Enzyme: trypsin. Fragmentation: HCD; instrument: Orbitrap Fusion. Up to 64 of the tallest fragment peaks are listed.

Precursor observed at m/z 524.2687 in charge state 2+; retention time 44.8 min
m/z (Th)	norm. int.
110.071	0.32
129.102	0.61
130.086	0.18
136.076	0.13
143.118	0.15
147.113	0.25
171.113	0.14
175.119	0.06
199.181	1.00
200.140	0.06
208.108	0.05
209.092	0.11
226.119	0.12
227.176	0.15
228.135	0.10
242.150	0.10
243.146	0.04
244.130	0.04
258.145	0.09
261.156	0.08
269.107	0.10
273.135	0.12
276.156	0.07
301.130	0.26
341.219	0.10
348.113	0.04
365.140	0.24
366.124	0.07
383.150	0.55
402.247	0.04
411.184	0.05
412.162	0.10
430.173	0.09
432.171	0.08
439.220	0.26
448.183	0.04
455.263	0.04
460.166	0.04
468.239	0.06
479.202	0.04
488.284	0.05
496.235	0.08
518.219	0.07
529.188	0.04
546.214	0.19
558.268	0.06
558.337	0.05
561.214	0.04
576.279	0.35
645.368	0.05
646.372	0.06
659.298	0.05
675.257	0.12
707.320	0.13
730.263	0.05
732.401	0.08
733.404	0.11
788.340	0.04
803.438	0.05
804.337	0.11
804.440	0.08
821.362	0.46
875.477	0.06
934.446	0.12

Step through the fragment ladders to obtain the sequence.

At charge 2+, a precursor m/z of 524.2687 gives a neutral mass of 1046.523 Da.

y ions in order from the C-terminus, measured from water plus a proton (19.018):
y1 147.113: +128.095 = K
y2 276.156: +129.043 = E
y3 439.220: +163.064 = Y
y4 576.279: +137.059 = H
y5 707.320: +131.041 = M
y6 821.362: +114.042 = N
y7 934.446: +113.084 = L/I
Last y ion to whole peptide (MH+): 113.08 = L/I

b ions, from the N-terminus, starting at a proton (1.007):
b2 227.176: +226.169 = a mass that would fit L/I + L/I
b3 341.219: +114.043 = N

With a calculated mass of 1046.522 Da, LINMHYEK is the matched peptide. The mass differences alone cannot distinguish L from I.

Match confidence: very strong
Annotation: a2 = 199.181 | y1-H2O = 129.102 | internal NMH = 383.150 | y6 = 821.362 | y4 = 576.279 | immonium H = 110.071 | internal HY = 301.130 | y3 = 439.220 | y1 = 147.113 | internal NMHY = 546.214 | y1-NH3 = 130.086 | b2 = 227.176 | immonium Y = 136.076 | y5 = 707.320 | internal HY-CO = 273.135 | y7 = 934.446 | y6-NH3 = 804.337 | internal HYE-H2O = 412.162 | b3 = 341.219 | internal MH = 269.107 | internal IN = 228.135 | internal HYE = 430.173 | y2-H2O = 258.145 | internal MHY = 432.171 | internal INMH = 496.235 | y2 = 276.156 | internal IN-CO = 200.140 | y4-H2O = 558.268 | y6^2 = 411.184 | internal MHYE = 561.214
Probable co-eluting peptide: GLAASSGVAVGR, charge 2, m/z 522.79; its peaks: b2 = 171.113 | y1 = 175.119 | b3 = 242.150 | y4 = 402.247 | y6 = 558.337 | y7 = 645.368 | y8 = 732.401 | y9 = 803.438